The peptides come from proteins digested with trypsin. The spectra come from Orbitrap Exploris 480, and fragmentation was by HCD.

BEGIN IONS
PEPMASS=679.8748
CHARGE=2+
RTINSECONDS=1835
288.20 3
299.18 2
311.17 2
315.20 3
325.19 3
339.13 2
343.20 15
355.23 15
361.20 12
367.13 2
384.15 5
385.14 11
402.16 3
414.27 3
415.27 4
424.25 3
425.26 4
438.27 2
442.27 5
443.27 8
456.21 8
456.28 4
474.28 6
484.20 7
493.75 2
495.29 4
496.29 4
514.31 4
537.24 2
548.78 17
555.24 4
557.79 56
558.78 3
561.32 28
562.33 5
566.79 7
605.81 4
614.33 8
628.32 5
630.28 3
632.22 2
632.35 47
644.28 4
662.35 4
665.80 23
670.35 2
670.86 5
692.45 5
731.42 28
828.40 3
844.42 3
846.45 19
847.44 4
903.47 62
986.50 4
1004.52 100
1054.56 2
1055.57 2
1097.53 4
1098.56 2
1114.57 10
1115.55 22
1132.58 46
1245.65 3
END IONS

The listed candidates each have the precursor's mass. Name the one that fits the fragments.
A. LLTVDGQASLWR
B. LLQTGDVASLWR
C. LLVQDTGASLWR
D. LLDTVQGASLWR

B

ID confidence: very high, 99%
Fragment ions:
m/z 361.20: y(2)
m/z 474.28: y(3)
m/z 561.32: y(4)
m/z 632.35: y(5)
m/z 731.42: y(6)
m/z 846.45: y(7)
m/z 903.47: y(8)
m/z 1004.52: y(9)
m/z 1132.58: y(10)
m/z 566.79: y(10)++
m/z 355.23: b(3)
m/z 456.28: b(4)
m/z 986.50: y(9)-H2O
m/z 1114.57: y(10)-H2O
m/z 1115.55: y(10)-NH3
m/z 557.79: y(10)-H2O++
m/z 438.27: b(4)-H2O
m/z 495.29: b(5)-H2O
m/z 325.19: int LQT-H2O
m/z 343.20: int LQT
m/z 402.16: int QTGD